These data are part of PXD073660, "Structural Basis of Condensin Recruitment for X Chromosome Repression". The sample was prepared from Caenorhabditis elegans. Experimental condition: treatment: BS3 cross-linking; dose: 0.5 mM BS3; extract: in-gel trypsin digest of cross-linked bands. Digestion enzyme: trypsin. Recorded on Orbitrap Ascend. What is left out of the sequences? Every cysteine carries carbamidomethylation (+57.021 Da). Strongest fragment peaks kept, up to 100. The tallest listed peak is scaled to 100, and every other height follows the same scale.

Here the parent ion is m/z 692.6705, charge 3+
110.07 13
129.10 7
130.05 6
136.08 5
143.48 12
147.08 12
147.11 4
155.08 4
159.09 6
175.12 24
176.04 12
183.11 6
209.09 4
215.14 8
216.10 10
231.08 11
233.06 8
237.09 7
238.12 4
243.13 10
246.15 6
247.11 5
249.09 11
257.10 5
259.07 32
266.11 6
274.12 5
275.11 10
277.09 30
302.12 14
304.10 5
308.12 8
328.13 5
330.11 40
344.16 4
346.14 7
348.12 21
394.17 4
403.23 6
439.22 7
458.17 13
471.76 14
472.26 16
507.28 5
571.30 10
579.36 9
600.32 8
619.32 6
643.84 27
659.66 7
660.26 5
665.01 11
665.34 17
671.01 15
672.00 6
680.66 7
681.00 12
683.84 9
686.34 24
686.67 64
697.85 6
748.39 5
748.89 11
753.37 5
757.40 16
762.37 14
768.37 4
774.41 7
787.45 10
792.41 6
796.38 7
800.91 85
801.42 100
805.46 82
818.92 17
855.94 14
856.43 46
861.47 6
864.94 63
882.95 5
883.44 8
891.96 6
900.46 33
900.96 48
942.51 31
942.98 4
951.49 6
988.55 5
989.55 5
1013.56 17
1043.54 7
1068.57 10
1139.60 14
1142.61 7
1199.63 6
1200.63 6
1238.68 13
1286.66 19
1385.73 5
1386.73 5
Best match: (+27.99)-M(+15.99)TAQSQVSWAHPEYIKR (0.75); alternatively M(+15.99)T(+27.99)AQSQVSWAHPEYIKR (0.15)
Same sequence; the site is what is uncertain.
Source protein: Zinc finger protein sdc-3 (sdc-3, P34706)
Marked peaks under the best match: 175.12 (y1), 579.36 (y4), 805.46 (y6), 403.23 (y6++), 942.51 (y7), 471.76 (y7++), 1013.56 (y8), 507.28 (y8++), 1199.63 (y9), 600.32 (y9++), 1286.66 (y10), 643.84 (y10++), 1385.73 (y11), 757.40 (y12++), 800.91 (y13++), 864.94 (y14++), 900.46 (y15++), 176.04 (b1), 277.09 (b2), 348.12 (b3), 787.45 (y6-H2O), 748.39 (y12-H2O++), 748.89 (y12-NH3++), 792.41 (y13-NH3++), 855.94 (y14-H2O++), 856.43 (y14-NH3++), 259.07 (b2-H2O), 330.11 (b3-H2O), 458.17 (b4-H2O), 249.09 (a2), 686.67 (p-H2O+++), 216.10 (internal-QS), 274.12 (internal-SW), 344.16 (internal-QSQ), 110.07 (Imm-H), 136.08 (Imm-Y), 159.09 (Imm-W), 801.42 (y13++ 13C), 900.96 (y15++ 13C), 1200.63 (y9 13C), 1386.73 (y11 13C)